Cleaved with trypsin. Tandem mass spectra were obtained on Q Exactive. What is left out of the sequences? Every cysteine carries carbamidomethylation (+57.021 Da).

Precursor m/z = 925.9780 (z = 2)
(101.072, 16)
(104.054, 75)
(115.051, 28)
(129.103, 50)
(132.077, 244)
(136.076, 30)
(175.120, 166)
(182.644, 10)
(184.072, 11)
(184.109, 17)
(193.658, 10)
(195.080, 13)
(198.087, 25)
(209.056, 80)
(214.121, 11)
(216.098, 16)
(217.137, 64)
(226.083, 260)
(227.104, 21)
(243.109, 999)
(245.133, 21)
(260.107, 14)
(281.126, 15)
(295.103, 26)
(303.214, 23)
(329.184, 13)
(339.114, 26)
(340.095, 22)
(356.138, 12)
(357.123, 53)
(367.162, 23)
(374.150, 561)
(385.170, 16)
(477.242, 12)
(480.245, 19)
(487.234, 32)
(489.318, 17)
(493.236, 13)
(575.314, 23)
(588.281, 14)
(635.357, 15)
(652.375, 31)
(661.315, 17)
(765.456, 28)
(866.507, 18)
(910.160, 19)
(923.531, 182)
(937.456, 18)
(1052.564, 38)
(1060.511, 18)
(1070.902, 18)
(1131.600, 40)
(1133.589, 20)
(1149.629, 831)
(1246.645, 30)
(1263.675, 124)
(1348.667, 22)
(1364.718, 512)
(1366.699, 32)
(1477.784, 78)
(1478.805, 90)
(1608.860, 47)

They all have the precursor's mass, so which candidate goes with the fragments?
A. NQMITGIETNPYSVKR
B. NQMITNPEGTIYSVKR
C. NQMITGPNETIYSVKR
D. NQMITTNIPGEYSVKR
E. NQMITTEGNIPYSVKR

Answer: B
The b and y ions that match come to 12 for A, 18 for B, 14 for C, 12 for D and 12 for E.

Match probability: 99%
What each peak is: 101.072 imm. Q; 104.054 imm. M; 136.076 imm. Y; 175.120 y1; 198.087 int(TN-H2O); 216.098 int(TN); 217.137 int(MI-CO); 226.083 b2-NH3; 227.104 int(PE); 243.109 b2; 245.133 int(MI); 260.107 int(QM); 303.214 y2; 329.184 int(ITN); 356.138 b3-H2O; 357.123 b3-NH3; 374.150 b3; 385.170 int(PEGT); 487.234 b4; 489.318 y4; 575.314 y10++; 588.281 b5; 635.357 y5-NH3; 652.375 y5; 661.315 int(PEGTIY); 765.456 y6; 866.507 y7; 923.531 y8; 1052.564 y9; 1131.600 y10-H2O; 1149.629 y10; 1246.645 y11-NH3; 1263.675 y11; 1364.718 y12; 1477.784 y13; 1608.860 y14